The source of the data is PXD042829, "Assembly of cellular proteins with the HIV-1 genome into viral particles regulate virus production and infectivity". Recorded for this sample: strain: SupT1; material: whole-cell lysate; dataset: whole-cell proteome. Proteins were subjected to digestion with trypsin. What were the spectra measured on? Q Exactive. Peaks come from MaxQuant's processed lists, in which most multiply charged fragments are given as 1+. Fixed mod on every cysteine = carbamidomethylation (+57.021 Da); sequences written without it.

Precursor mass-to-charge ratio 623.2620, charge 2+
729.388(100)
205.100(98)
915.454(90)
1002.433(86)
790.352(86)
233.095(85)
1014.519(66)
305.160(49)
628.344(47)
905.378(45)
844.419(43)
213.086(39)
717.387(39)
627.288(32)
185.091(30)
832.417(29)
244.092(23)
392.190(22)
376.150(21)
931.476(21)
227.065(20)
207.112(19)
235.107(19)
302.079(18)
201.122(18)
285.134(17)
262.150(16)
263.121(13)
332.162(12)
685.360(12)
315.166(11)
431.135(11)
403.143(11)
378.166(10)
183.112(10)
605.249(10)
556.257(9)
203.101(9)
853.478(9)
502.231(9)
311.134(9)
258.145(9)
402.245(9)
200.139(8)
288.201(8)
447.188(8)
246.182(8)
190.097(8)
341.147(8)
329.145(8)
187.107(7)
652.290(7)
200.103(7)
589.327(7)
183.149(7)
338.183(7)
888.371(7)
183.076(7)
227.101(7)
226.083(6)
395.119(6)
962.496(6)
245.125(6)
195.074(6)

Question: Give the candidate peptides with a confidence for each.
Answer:
* DQPDYAMYSR | 99%

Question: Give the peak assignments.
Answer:
226.083,b(2)-H2O
227.065,b(2)-NH3
244.092,b(2)
245.125,y(2)-NH3
262.150,y(2)
341.147,b(3)
376.150,PDY internal
447.188,PDYA internal
556.257,y(4)
627.288,y(5)
790.352,y(6)
905.378,y(7)
1002.433,y(8)

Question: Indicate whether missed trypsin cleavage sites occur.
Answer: None were missed.

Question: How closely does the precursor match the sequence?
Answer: Using the theoretical m/z of 623.2639, one obtains an error of -3.0 ppm.